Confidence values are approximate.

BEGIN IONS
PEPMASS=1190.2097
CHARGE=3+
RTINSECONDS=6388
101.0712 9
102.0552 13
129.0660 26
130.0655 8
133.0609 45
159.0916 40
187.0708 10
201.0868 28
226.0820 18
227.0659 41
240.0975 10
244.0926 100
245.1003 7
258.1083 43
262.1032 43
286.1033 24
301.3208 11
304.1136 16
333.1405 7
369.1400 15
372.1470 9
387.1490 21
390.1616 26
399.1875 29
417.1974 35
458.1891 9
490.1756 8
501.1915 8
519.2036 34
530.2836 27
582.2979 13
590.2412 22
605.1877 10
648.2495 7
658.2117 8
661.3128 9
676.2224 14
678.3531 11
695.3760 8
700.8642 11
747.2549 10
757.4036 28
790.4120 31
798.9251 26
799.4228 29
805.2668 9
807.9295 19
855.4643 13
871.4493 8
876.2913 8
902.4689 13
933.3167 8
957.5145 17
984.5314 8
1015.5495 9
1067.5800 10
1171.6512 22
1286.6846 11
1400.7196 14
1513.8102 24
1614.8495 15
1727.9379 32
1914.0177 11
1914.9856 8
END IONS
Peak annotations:
133.06,y(1) +N
262.10,y(2) +E
333.14,y(3) +A
390.16,y(4) +G
519.20,y(5) +E
590.24,y(6) +A
304.11,b(3) +DST
417.20,b(4) +L
530.28,b(5) +I
902.47,b(8) +MQL
1015.55,b(9) +L
1171.65,b(10) +R
1286.68,b(11) +D
1400.72,b(12) +N
700.86,b(12)++
1513.81,b(13) +L
757.40,b(13)++
1614.85,b(14) +T
807.93,b(14)++
1727.94,b(15) +L
1914.02,b(16) +W
957.51,b(16)++
244.09,y(2)-H2O
372.15,y(4)-H2O
501.19,y(5)-H2O
286.10,b(3)-H2O
399.19,b(4)-H2O
798.93,b(14)-H2O++
799.42,b(14)-NH3++
855.46,b(15)-H2O++
129.07,AG internal
187.07,GE internal
201.09,AE internal
240.10,AGE-H2O internal
258.11,AGE internal
387.15,AGEE internal
101.07,Q immonium
102.06,E immonium
159.09,W immonium
Matches:
- DSTLIMQLLRDNLTLWTSDSAGEECDAAEGAEN (99%)
Mods: none; Calculated mass: 3567.5981 Da; Mass error: +2.6 ppm; Intensity explained: 76%; Backbone bonds with an ion: 18 of 32; From protein: 14-3-3 protein theta (Ywhaq, P68254); Residues whose order the peaks leave open: D1-T3, M6-L8, T17-A27

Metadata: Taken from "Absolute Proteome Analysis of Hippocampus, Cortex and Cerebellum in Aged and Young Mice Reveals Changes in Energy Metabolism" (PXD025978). The biological material was derived from Mus musculus. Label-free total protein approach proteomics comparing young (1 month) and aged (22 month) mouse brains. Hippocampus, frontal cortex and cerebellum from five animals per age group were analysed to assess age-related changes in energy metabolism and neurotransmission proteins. Recorded for this sample: strain: C57BL/10J; extract: SDS lysate, MED FASP LysC and trypsin digest. The enzyme used for digestion was trypsin. Peptides were fragmented with HCD and the spectra were recorded on Q Exactive HF.